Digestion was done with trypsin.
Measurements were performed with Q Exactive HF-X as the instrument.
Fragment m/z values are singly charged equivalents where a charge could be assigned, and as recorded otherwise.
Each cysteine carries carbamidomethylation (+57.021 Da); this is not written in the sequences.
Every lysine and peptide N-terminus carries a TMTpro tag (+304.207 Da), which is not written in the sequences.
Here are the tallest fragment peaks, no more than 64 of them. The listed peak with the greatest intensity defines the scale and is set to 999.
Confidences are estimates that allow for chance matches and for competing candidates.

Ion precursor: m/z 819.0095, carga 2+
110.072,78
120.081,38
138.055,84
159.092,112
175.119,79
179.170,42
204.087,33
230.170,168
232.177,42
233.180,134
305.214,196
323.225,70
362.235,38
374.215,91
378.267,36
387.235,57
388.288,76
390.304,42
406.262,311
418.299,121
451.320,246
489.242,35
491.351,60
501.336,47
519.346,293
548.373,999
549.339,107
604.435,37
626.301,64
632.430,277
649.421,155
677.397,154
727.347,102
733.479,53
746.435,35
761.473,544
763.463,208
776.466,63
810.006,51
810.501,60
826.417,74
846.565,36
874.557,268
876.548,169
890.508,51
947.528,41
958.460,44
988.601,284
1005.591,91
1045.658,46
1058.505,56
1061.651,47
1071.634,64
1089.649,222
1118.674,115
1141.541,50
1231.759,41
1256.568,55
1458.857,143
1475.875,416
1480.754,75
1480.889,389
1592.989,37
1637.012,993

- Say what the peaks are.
  451.32  y1 +K
548.37  y2 +P
649.42  y3 +T
763.46  y4 +N
876.55  y5 +I
1005.59  y6 +E
1118.67  y7 +L
1231.76  y8 +I
406.26  b1 +T
519.35  b2 +I
632.43  b3 +L
761.47  b4 +E
874.56  b5 +I
988.60  b6 +N
1089.65  b7 +T
746.44  y4-NH3
501.34  b2-H2O
1071.63  b7-H2O
378.27  a1
491.35  a2
604.44  a3
733.48  a4
846.57  a5
1061.65  a7
810.01  precursor-H2O^2+
810.50  precursor-NH3^2+
1637.01  precursor
305.21  intact tag

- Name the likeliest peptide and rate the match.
  TILEINTPK
Match probability: 0.99
Other candidates: n/a

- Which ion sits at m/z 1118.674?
  m/z 1118.674 is assigned as y7, that is, the last 7 residues (LEINTPK), charge 1+.

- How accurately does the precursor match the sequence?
  The m/z calculates to 819.0101, so the error is -0.7 ppm.

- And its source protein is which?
  Collagen alpha-1(V) chain isoform X2 (LOC103056413, A0A9F5MWH7), residues 1281 to 1289.

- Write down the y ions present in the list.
  y1, y2, y3, y4, y5, y6, y7 and y8.